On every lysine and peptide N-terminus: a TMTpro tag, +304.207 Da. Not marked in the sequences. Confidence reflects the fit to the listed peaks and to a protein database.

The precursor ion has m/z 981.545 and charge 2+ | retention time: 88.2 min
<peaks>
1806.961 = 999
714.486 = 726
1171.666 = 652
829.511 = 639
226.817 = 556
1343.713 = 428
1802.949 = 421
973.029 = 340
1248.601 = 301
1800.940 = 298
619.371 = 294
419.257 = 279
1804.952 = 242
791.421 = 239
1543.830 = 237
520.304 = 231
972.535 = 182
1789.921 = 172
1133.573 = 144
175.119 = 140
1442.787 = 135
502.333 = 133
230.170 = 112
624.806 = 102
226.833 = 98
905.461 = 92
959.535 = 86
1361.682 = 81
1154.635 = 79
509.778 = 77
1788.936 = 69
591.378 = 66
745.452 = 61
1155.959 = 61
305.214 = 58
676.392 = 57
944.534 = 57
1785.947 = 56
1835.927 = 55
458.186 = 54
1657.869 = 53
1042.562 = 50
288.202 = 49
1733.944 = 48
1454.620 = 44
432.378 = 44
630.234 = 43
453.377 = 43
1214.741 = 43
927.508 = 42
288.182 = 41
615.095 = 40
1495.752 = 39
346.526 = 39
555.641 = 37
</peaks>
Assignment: NTVGDNLDDLVTILR
ID confidence: confident
Next best: none found
Chemical formula: C78[13C]7H145N21[15N]2O29; Share of listed intensity explained: 59%; Cleavages seen: 13 of 14; Residues the ladder does not order: T12-I13
Annotation: 175.119 = y1, 288.202 = y2, 305.214 = intact tag, 419.257 = b1, 458.186 = int(DNLD), 502.333 = y4, 520.304 = b2, 591.378 = a3, 619.371 = b3, 676.392 = b4, 714.486 = y6, 791.421 = b5, 829.511 = y7, 905.461 = b6, 927.508 = y8-NH3, 944.534 = y8, 972.535 = parent-H2O²⁺, 973.029 = parent-NH3²⁺, 1133.573 = b8, 1154.635 = y10-NH3, 1171.666 = y10, 1248.601 = b9, 1343.713 = y12, 1361.682 = b10, 1442.787 = y13, 1543.830 = y14, 1657.869 = b13-NH3

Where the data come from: Digestion protease: trypsin. The mass spectrometer used for acquisition was Orbitrap Fusion Lumos.